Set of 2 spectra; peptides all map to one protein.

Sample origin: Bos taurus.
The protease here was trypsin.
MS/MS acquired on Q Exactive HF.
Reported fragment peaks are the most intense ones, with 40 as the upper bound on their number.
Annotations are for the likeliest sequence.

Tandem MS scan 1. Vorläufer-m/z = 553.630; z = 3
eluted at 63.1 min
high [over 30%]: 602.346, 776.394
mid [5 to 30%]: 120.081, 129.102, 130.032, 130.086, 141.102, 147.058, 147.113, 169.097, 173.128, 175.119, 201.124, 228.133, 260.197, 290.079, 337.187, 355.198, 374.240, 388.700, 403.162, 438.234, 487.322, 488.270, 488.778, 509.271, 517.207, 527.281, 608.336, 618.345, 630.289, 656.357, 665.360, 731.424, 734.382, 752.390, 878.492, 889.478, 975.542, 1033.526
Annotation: {"129.102": "y(1)-H2O", "130.086": "y(1)-NH3", "141.102": "a(2)", "147.113": "y(1)", "169.097": "b(2)", "173.128": "int TV-CO", "201.124": "int TV", "228.133": "a(3)", "260.197": "y(2)", "290.079": "int C[+71.0371]D", "337.187": "b(4)-H2O", "355.198": "b(4)", "374.240": "y(3)", "388.700": "y(6)²⁺", "403.162": "int IC[+71.0371]D", "487.322": "y(4)", "509.271": "b(6)-H2O", "517.207": "int C[+71.0371]DLN", "527.281": "b(6)", "602.346": "y(5)", "608.336": "b(7)-H2O", "665.360": "b(8)-H2O", "752.390": "b(9)-H2O", "776.394": "y(6)", "889.478": "y(7)", "1033.526": "y(9)"}
Matches:
1) APSVATVGSIC[+71.0371]DLNLK (99%)

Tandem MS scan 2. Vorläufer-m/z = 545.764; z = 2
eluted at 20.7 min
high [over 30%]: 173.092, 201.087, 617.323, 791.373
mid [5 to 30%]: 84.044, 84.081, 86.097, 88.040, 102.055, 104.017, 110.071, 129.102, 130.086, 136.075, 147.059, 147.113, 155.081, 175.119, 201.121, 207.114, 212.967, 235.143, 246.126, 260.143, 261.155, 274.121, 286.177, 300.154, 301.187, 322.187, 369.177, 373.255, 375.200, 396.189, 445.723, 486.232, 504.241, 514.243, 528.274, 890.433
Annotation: {"84.044": "imm E-H2O", "84.081": "imm K-NH3", "86.097": "imm L/I", "102.055": "imm E", "129.102": "y(1)-H2O", "130.086": "y(1)-NH3", "147.113": "y(1)", "173.092": "a(2)", "201.087": "b(2)", "246.126": "int VC[+71.0371]-CO", "261.155": "y(2)", "274.121": "int VC[+71.0371]", "300.154": "b(3)", "375.200": "y(3)", "396.189": "y(6)²⁺", "445.723": "y(7)²⁺", "486.232": "y(4)-H2O", "504.241": "y(4)", "617.323": "y(5)", "791.373": "y(6)", "890.433": "y(7)"}
Matches:
1) AEVC[+71.0371]IENNK (99%)

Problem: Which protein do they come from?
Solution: Filamin B (FLNB, E1BKX7).